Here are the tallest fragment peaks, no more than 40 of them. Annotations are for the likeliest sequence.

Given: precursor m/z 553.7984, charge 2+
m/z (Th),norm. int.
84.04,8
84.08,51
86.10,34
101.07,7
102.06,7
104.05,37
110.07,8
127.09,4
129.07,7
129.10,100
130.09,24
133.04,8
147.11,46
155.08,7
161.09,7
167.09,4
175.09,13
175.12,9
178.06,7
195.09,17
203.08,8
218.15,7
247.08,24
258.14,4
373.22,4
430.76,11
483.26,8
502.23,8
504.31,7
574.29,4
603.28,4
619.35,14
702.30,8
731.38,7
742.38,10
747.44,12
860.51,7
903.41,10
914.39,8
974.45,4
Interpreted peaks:
* 84.08 = imm. K-NH3
* 86.10 = imm. L/I
* 104.05 = imm. M
* 129.10 = y(1)-H2O
* 130.09 = y(1)-NH3
* 147.11 = y(1)
* 247.08 = b(2)
* 430.76 = y(8)^2+
* 504.31 = y(5)
* 603.28 = b(5)
* 619.35 = y(6)
* 747.44 = y(7)
* 860.51 = y(8)
Interpretation: MDLKDTGAKK
How sure: 99%
Molecular formula: C46H83N13O16S; Monoisotopic mass: 1105.5801 Da; Error: +1.9 ppm; Bond coverage: 5 of 9; Protein: Dedicator of cytokinesis protein 2 (DOCK2, Q92608); Organism: Homo sapiens; Measured neutral mass: 1105.582 Da; Order taken from the database: M1-D2, T6-K9

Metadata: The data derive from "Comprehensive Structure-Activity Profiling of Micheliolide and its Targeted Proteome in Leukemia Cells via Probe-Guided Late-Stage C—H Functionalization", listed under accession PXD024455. Origin (species): Homo sapiens. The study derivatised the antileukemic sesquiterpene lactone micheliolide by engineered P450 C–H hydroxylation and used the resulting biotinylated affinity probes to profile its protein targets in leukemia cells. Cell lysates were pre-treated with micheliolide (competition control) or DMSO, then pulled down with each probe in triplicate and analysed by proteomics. Conditions of this sample: strain: M9-ENL1; material: cell lysate; extract: neutravidin pull-down with biotinylated micheliolide probe. Digestion: trypsin. Setup: Q Exactive Plus, HCD.